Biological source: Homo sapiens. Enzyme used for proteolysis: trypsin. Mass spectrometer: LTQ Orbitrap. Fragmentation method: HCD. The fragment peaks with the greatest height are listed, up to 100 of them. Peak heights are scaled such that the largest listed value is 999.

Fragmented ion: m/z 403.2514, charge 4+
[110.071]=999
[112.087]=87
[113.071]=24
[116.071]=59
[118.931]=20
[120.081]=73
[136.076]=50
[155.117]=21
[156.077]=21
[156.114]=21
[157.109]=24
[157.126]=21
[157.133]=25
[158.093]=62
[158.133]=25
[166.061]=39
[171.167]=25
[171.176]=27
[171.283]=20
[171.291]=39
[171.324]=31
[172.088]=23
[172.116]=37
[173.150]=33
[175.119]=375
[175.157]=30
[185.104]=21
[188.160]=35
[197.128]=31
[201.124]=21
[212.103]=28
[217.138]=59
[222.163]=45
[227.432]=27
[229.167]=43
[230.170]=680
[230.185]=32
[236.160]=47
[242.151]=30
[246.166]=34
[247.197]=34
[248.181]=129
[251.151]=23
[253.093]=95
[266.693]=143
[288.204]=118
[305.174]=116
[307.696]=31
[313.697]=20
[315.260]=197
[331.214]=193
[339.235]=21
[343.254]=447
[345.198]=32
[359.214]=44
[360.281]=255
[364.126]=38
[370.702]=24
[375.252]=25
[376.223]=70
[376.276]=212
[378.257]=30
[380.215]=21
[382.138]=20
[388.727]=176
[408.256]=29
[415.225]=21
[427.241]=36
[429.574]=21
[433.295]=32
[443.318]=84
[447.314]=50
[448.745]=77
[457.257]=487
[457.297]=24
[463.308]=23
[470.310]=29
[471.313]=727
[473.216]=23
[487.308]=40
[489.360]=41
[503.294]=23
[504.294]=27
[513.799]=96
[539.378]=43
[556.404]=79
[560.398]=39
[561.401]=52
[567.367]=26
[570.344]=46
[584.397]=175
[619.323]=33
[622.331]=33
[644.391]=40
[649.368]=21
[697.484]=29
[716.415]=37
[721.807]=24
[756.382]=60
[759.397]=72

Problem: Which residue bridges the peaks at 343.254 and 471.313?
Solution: The observed gap, 128.059, agrees with the residue mass of glutamine (Q), 128.059.

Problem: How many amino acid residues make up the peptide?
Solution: Peptide length = 9 residues.

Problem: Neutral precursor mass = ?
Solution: It is 1608.976 Da, since (m/z − 1.00728) × 4 gives that value.

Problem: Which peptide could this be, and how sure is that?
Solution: {"(+229.16)-IQLIHDEK(+229.16)R": 0.99}

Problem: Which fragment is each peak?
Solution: 110.07: immonium H; 112.09: immonium R-NH3; 157.11: y1-H2O; 158.09: y1-NH3; 175.12: y1; 230.17: cleaved tag; 242.15: internal-QL; 251.15: internal-IH; 253.09: internal-HD; 266.69: y2 2+; 305.17: y5 3+; 315.26: a1; 331.21: y3 2+; 343.25: b1; 364.13: internal-HDE-H2O; 380.22: y4-NH3 2+; 382.14: internal-HDE; 388.73: y4 2+; 443.32: a2; 448.75: y5-NH3 2+; 457.26: y5 2+; 471.31: b2; 487.31: internal-EK(+229.16); 513.80: y6 2+; 556.40: a3; 567.37: b3-NH3; 570.34: y7 2+; 584.40: b3; 644.39: y3-NH3; 697.48: b4